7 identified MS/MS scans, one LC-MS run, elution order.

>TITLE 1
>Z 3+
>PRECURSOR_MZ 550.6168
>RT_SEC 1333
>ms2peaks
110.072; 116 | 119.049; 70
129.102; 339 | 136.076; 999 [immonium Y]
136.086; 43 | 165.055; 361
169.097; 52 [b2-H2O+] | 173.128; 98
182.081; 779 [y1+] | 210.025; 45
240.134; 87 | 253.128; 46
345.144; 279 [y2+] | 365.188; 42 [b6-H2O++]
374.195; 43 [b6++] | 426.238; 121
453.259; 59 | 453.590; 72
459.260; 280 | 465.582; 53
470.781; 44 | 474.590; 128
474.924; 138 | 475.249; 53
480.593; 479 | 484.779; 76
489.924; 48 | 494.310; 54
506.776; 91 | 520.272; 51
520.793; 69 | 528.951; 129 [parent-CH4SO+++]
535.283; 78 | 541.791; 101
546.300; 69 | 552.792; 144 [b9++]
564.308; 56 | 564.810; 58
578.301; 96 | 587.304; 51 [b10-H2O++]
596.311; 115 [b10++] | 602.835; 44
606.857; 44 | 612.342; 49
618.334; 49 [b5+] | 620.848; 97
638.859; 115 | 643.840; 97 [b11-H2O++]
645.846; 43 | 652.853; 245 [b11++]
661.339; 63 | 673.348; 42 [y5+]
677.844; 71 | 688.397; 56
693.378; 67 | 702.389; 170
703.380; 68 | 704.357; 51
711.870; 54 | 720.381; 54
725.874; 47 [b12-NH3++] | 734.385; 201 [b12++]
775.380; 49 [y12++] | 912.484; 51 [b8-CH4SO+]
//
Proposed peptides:
1. VSRM[+15.9949]KETQKSIYY with an M+1 precursor [99%]
Elemental formula: C72H117N19O23S | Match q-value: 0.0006 | Protein's organism: Homo sapiens

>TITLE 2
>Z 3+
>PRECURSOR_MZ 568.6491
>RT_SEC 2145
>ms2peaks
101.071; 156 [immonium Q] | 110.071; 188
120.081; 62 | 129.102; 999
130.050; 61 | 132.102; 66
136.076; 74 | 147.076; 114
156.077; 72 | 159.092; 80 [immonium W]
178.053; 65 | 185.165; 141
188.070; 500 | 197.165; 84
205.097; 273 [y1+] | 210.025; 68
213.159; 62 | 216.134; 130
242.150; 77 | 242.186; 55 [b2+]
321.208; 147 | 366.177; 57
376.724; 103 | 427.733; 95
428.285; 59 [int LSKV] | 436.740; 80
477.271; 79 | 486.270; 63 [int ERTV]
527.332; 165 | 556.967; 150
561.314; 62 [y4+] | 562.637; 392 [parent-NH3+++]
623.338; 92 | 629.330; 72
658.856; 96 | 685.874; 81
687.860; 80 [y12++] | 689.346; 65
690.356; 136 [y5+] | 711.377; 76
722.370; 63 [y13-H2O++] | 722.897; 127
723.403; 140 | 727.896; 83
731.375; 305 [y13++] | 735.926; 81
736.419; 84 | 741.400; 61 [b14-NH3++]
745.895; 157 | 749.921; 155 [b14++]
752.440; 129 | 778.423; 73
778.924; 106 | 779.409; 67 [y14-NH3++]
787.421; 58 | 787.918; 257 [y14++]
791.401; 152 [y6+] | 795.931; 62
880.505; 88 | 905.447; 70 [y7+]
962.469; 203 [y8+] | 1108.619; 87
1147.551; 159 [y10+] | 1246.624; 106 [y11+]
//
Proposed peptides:
1. KLSKVGQGNTERTVW with an M+1 precursor [99%]
Elemental formula: C74H123N23O23 | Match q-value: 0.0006 | Protein's organism: Homo sapiens

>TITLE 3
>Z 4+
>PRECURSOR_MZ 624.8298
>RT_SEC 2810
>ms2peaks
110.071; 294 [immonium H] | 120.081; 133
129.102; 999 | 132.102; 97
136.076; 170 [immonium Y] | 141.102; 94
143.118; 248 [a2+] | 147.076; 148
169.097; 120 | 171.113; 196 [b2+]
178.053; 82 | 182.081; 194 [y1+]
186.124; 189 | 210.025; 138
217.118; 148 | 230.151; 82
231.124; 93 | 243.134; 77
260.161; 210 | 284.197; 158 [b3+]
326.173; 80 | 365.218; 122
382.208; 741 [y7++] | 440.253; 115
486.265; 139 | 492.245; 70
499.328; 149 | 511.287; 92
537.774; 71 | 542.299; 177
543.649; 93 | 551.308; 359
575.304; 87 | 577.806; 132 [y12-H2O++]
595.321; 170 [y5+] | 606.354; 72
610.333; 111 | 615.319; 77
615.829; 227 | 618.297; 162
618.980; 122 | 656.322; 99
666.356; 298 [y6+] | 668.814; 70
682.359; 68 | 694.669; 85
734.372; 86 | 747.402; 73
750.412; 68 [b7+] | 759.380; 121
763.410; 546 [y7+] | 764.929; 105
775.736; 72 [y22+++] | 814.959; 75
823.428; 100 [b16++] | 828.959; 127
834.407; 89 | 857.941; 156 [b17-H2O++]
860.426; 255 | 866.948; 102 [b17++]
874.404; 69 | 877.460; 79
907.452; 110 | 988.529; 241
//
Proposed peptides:
1. AVILHTDSRKDSPPAGSPAGRSIY with an M+1 precursor [90%]
Elemental formula: C108H175N33O35 | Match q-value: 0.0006 | Protein's organism: Homo sapiens

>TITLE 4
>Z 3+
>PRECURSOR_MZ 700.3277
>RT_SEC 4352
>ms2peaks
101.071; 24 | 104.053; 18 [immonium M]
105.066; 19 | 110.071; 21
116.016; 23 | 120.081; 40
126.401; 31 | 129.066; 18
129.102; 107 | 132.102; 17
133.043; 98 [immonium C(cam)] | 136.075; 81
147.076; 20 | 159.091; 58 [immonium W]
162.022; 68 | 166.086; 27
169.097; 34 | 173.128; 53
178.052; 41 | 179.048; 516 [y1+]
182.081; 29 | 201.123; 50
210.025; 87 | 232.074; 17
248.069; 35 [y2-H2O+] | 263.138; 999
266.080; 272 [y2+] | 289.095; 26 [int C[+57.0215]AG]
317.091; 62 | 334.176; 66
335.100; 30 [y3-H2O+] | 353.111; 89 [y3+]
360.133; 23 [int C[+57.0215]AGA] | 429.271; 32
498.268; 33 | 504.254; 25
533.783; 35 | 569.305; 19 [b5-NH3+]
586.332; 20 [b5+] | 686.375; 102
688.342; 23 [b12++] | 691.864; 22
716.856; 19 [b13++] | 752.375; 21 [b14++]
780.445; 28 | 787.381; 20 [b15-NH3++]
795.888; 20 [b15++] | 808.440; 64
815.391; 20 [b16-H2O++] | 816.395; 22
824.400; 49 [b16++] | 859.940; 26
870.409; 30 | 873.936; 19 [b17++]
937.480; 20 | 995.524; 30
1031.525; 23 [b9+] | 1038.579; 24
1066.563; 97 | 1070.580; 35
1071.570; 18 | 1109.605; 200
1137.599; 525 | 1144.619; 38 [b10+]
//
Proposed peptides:
1. WGTKIKDAMIC[+57.0215]AGASGVSSC[+57.0215] [99%]
Elemental formula: C87H143N25O29S3 | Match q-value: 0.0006 | Protein's organism: Bos taurus | Specificity: one end was not made by the enzyme

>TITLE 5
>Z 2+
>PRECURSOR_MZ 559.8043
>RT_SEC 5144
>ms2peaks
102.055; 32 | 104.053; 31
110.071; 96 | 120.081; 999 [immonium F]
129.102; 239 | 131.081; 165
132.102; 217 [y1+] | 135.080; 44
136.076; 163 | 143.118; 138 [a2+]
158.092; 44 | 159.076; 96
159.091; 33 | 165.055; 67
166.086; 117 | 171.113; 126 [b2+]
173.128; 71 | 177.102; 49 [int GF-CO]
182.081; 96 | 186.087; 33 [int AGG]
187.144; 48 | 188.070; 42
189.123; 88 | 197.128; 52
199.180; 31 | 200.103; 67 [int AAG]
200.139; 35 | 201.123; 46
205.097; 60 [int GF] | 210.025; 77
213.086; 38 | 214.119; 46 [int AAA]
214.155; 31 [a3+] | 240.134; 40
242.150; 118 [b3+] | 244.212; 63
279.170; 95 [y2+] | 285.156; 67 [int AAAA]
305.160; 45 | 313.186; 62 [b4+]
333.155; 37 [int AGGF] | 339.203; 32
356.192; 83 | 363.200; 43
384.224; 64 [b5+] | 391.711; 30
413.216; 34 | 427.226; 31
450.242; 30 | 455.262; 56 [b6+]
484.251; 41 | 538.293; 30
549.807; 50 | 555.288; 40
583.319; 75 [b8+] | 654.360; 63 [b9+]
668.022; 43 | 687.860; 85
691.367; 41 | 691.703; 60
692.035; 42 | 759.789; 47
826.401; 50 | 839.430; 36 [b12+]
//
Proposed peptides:
1. VAAAAAAGAAGGFL with an M+1 precursor [99%]
Elemental formula: C50H80N14O15 | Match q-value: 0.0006 | Protein's organism: Homo sapiens

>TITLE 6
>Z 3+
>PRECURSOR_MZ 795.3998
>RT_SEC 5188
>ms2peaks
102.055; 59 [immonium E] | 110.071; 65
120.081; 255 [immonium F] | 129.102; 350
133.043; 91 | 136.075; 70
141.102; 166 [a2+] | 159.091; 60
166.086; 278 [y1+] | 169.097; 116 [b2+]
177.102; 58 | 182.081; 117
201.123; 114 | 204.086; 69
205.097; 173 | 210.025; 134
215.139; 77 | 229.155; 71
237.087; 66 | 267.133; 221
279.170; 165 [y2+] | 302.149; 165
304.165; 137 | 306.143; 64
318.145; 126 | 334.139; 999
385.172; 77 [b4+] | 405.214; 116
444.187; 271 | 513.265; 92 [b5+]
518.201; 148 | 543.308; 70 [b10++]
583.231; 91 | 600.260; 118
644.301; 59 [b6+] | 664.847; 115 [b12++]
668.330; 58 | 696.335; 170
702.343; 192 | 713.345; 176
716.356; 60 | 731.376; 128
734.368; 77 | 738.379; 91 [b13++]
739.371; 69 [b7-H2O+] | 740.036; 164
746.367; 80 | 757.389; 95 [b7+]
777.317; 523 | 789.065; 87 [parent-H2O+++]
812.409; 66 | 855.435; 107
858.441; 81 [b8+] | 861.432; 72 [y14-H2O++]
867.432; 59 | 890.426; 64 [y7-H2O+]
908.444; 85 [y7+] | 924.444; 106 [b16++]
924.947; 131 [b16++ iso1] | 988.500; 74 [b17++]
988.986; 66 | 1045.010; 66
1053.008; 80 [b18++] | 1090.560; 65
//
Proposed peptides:
1. APSEKMITKVQDFQEDKELF with an M+1 precursor [99%]
Elemental formula: C106H167N25O35S | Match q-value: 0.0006 | Protein's organism: Homo sapiens

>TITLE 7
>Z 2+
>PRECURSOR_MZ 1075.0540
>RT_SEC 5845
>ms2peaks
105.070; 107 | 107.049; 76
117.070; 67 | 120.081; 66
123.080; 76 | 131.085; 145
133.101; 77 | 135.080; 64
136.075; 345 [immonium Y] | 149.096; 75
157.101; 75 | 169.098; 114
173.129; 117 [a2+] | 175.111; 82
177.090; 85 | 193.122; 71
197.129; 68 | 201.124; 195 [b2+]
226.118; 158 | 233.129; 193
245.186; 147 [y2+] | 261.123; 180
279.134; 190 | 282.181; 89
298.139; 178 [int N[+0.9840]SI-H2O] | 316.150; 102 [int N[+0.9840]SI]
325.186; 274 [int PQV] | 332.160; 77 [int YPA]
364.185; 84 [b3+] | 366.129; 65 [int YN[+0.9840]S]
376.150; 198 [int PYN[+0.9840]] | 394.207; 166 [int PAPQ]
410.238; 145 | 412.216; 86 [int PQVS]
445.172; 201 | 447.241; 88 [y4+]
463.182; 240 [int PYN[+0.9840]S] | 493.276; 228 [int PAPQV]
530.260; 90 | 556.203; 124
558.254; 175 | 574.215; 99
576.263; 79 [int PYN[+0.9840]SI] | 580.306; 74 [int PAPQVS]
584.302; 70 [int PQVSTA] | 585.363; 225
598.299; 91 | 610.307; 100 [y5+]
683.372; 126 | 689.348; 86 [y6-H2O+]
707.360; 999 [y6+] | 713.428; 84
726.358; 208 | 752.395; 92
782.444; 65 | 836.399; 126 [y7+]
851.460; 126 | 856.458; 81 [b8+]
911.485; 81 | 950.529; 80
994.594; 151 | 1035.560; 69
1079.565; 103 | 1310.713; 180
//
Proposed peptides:
1. SIYPAPQVSTAVVEPYN[+0.9840]SIL [85%]
Elemental formula: C99H153N21O32 | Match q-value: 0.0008

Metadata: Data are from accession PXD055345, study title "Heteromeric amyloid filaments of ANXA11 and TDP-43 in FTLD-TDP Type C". The specimen is from Homo sapiens. Peptides were produced with chymotrypsin as the protease. Setup: Q Exactive Plus, HCD.